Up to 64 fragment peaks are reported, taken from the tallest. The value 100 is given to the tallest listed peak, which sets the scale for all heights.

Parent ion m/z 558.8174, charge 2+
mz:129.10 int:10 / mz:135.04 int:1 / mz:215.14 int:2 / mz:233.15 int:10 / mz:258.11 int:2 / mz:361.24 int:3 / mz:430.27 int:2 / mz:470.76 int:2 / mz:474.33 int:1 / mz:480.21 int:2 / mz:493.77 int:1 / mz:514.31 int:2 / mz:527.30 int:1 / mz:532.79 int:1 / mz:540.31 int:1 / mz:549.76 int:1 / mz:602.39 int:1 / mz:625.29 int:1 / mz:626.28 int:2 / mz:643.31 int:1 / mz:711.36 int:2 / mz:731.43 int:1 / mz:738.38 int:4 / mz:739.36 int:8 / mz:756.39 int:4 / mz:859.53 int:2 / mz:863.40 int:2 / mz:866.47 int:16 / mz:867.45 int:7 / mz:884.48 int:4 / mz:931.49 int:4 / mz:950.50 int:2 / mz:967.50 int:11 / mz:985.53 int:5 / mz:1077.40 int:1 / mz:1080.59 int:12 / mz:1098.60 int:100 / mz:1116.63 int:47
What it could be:
1) QEKEQIKTL	0.99
Calculated monoisotopic mass: 1115.6186 Da
Error: +1.4 ppm
Bonds covered: 7 of 8
Protein match: Keratin, type II cytoskeletal 8 (KRT8, P05787)
Species: Homo sapiens
Neutral mass: 1115.620 Da
Stretches of unproven order: Q1-E2
Peak assignments:
y2-H2O: 215.14
y2: 233.15
b2: 258.11
y3: 361.24
y7++: 430.27
y4: 474.33
y5: 602.39
b5-H2O: 625.29
b5-NH3: 626.28
b5: 643.31
y6: 731.43
b6-H2O: 738.38
b6-NH3: 739.36
b6: 756.39
y7: 859.53
b7-H2O: 866.47
b7-NH3: 867.45
b7: 884.48
b8: 985.53
p: 1116.63

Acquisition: The sample was prepared from Homo sapiens. Conditions of this sample: strain: CAMA-1; material: cell line; health: breast adenocarcinoma (HR+); treatment: abemaciclib. Which protease was used? None; the peptides were measured undigested. Measured on LTQ FT.